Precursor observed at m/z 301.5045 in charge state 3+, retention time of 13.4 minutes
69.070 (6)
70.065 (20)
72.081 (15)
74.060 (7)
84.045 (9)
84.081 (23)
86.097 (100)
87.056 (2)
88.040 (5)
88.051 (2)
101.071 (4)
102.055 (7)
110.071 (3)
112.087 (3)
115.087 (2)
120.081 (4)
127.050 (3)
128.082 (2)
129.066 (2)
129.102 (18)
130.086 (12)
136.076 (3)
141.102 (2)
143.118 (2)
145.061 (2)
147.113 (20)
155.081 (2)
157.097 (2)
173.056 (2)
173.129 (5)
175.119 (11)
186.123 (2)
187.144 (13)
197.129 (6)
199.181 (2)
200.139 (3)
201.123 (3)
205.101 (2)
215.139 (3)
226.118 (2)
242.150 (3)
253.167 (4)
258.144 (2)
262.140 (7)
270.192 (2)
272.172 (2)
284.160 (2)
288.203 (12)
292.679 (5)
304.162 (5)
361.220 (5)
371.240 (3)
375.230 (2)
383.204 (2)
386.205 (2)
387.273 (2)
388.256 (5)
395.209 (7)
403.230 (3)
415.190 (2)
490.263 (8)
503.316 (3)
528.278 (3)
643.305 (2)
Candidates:
1. IREEIDK 75%
2. VSQAAADLK 15%
More than one sequence is compatible with the scan.
Annotated peaks under the best match: 86.097 L/I immonium, 84.081 K-NH3 immonium, 147.113 y1, 129.102 y1-H2O, 130.086 y1-NH3, 84.045 E-H2O immonium, 262.140 y2, 102.055 E immonium, 395.209 y6++, 74.060 y1++, 88.040 D immonium, 253.167 b2-NH3, 528.278 b4, 371.240 a3, 112.087 R-NH3 immonium, 386.205 y6-H2O++, 270.192 b2

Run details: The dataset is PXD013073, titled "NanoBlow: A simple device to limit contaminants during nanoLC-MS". Sample species: Mus musculus. Conditions of this sample: material: brain tryptic digest; dose: 100 ng peptide injected. Proteolytic enzyme: trypsin. Instrument and fragmentation method: Q Exactive, HCD.